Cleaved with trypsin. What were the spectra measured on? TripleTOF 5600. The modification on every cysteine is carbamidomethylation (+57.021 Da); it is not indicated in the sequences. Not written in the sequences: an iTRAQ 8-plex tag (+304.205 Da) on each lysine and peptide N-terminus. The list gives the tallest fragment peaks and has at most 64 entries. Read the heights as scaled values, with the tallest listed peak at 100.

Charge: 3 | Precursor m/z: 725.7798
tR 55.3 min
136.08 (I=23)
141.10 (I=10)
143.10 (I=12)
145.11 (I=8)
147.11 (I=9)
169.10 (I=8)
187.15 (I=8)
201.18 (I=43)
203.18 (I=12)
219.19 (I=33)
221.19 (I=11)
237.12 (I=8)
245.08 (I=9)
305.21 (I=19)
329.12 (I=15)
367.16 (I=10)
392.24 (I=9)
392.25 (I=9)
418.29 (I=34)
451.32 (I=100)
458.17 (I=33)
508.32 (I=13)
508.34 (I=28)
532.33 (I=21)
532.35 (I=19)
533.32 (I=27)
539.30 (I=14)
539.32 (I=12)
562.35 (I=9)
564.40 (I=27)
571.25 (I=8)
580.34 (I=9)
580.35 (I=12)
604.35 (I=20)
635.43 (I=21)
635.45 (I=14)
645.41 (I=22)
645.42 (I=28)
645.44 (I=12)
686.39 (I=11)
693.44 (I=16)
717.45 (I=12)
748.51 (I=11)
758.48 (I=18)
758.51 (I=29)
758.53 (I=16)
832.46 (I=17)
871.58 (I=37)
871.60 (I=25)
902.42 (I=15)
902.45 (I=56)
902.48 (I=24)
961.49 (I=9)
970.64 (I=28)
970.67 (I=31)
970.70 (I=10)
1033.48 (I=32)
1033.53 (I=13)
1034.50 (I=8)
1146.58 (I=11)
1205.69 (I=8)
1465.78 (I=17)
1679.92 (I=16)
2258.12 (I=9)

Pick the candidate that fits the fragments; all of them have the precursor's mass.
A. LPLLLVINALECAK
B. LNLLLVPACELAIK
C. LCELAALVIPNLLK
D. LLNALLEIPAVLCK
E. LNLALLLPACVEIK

Answer: B

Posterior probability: 0.99
What each peak is:
| m/z | ion |
|---|---|
| 418.29 | b1 |
| 451.32 | y1 |
| 458.17 | internal PACE |
| 532.33 | b2 |
| 564.40 | y2 |
| 635.45 | y3 |
| 645.42 | b3 |
| 748.51 | y4 |
| 758.51 | b4 |
| 871.60 | b5 |
| 970.67 | b6 |
| 1205.69 | y8 |